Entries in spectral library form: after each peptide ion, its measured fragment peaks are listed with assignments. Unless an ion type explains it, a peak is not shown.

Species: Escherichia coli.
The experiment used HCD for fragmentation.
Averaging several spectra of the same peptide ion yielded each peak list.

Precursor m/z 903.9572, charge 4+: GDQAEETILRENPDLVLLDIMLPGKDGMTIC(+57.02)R
1) 301.115=187 (b_3+)
2) 326.173=66 (PDL internal)
3) 360.159=47 (DIM internal)
4) 372.152=110 (b_4+)
5) 425.240=46 (PDLV internal)
6) 567.776=314 (y_10++)
7) 624.315=100 (y_11++)
8) 689.839=48 (y_12++)
9) 690.342=54 (y_12++ isotope)
10) 737.347=156 (y_6+)
11) 746.380=98 (y_13++)
12) 803.895=91 (y_14++)
13) 841.410=48 (b_15++)
14) 852.375=101 (y_7+)
15) 860.436=129 (y_15++)
16) 916.978=152 (y_16++)
17) 923.821=47 (y_24+++)
18) 966.514=81 (y_17++)
19) 995.196=46 (y_26+++)
20) 995.534=112 (y_26+++ isotope)
21) 1037.499=94 (y_9+)
22) 1038.228=62 (y_27+++)
23) 1081.229=94 (y_28+++)
24) 1104.905=65 (y_29+++)
25) 1129.107=67 (y_20++)
26) 1134.544=999 (y_10+)
27) 1247.630=173 (y_11+)
28) 1356.652=108 (b_12+)
29) 1378.669=143 (y_12+)
30) 1491.744=46 (y_13+)
31) 1492.757=49 (y_13+ isotope)
32) 1606.777=64 (y_14+)
Confidence: 99%